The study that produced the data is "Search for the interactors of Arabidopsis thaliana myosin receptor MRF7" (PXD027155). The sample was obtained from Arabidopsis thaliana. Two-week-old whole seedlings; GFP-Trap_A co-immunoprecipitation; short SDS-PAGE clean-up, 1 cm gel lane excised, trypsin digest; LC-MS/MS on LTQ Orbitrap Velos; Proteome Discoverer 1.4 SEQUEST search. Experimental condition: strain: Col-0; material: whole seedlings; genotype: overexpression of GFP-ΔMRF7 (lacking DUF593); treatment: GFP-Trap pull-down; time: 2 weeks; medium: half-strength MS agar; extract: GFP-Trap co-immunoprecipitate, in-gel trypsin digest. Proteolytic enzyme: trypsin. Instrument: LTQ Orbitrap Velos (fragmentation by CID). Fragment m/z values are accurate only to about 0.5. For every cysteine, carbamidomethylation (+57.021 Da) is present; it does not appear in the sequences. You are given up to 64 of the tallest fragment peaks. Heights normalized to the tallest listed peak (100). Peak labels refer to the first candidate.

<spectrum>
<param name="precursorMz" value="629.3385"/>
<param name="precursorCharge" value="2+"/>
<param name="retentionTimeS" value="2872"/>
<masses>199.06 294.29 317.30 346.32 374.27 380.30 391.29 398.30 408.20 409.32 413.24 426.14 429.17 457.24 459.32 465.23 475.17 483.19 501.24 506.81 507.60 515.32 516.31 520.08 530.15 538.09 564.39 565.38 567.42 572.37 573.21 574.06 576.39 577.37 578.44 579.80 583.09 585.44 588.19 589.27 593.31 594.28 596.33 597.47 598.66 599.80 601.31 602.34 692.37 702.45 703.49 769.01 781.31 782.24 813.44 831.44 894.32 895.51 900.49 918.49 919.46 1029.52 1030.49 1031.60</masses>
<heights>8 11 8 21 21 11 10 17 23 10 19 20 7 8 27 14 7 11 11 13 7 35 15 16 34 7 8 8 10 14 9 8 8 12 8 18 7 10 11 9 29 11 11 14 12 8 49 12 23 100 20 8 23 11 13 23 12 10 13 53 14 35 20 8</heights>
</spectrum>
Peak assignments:
199.06 → a2
346.32 → y3
459.32 → y4
530.15 → y5
601.31 → y6
602.34 → y6 M+1
702.45 → y7
703.49 → y7 M+1
781.31 → b8-H2O
782.24 → b8-H2O M+1
813.44 → y8-H2O
831.44 → y8
900.49 → y9-H2O
918.49 → y9
919.46 → y9 M+1
1031.60 → y10
Best candidate: EPISETAALAQK
Match confidence: almost certain
PTMs: none
Mass error: +1.0 ppm
Matched intensity: 40%
Backbone bonds with an ion: 8 of 11
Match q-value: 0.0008